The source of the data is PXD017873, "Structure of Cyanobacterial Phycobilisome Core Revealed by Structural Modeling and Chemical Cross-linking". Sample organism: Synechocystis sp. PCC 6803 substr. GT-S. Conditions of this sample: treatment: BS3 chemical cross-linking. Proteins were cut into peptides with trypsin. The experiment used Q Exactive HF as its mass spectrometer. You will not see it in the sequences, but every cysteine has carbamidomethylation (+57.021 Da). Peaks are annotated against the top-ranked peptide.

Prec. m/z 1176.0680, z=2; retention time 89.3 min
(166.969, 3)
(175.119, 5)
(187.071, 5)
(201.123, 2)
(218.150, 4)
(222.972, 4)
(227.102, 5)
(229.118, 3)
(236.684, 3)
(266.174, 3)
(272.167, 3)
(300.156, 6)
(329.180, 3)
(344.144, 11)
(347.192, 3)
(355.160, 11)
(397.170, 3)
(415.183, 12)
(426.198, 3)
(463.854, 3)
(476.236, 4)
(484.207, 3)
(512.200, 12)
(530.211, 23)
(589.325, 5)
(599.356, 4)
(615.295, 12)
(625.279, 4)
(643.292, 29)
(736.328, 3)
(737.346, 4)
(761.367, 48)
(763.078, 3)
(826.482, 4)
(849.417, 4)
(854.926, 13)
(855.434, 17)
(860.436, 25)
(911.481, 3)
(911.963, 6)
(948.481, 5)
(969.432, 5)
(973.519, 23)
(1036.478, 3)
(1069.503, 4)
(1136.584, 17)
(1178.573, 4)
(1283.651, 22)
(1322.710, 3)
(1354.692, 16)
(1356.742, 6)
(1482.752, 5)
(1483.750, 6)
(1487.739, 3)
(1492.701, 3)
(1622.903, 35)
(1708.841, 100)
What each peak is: 218.15 y2 +AK; 347.19 y3 +E; 476.24 y4 +E; 589.33 y5 +I; 761.37 y7 +GD; 860.44 y8 +V; 973.52 y9 +L; 1136.58 y10 +Y; 1283.65 y11 +F; 1354.69 y12 +A; 1482.75 y13 +Q; 1708.84 y15 +PE; 854.93 y15^2; 187.07 b2 +GE; 300.16 b3 +L; 415.18 b4 +D; 530.21 b5 +D; 643.29 b6 +L; 201.12 y2-NH3; 329.18 y3-H2O; 397.17 b4-H2O; 512.20 b5-H2O; 625.28 b6-H2O; 615.30 a6; 227.10 int. PE; 229.12 int. LD; 344.14 int. LDD; 355.16 int. PEQ; 426.20 int. PEQA; 736.33 int. PEQAFY; 855.43 y15^2 isotope; 1483.75 y13 isotope
Sequence: GELDDLPEQAFYLVGDIEEAK - firm
PTMs: none
Chemical formula: C105H159N23O38
Calculated monoisotopic mass: 2350.1216 Da
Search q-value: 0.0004
Termini: one end was not made by the enzyme
Residues the ladder does not order: G1-E2, P7-E8, G15-D16, A20-K21